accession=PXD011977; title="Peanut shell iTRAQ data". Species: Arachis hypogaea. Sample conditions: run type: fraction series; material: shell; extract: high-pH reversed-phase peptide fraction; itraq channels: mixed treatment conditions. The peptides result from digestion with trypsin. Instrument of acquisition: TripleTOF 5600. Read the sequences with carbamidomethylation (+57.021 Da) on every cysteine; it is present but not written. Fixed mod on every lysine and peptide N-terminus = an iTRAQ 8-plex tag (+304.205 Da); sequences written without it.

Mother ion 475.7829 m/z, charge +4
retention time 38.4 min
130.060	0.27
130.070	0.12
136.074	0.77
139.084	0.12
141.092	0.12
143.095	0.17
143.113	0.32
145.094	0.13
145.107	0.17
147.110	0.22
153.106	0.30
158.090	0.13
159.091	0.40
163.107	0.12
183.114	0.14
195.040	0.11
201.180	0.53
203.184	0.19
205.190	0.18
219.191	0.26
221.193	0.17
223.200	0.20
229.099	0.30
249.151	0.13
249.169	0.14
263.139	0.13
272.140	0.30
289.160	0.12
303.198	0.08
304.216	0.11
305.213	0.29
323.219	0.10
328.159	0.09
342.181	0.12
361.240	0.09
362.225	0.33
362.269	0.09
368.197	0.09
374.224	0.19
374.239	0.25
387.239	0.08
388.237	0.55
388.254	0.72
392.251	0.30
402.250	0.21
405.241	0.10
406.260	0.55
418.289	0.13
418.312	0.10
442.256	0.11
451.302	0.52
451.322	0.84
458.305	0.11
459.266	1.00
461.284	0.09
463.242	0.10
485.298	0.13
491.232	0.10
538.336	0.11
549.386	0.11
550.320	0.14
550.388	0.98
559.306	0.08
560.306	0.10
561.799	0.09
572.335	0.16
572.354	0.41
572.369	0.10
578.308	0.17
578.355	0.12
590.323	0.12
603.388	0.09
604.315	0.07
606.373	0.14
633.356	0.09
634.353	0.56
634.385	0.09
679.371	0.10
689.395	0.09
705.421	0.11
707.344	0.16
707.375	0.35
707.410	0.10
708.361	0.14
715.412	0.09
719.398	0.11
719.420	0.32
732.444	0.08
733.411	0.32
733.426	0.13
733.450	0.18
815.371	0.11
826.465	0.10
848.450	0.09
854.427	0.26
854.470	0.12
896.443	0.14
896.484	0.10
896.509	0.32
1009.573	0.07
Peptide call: TPMVYLNNIVK
How sure: almost certain
Chemical formula: C73[13C]14H146N20[15N]2O22S; Error: -4.6 ppm; Explained intensity: 21%; Bonds covered: 7 of 10; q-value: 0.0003; Precursor neutral mass: 1899.102 Da; Residues the ladder does not order: P2-M3, N7-I9
Fragment matches: 136.074 = imm Y; 305.213 = whole tag; 406.260 = b1; 451.322 = y1; 485.298 = b2-18; 550.388 = y2; 634.353 = b3; 715.412 = b4-18; 733.426 = b4; 896.484 = b5; 1009.573 = b6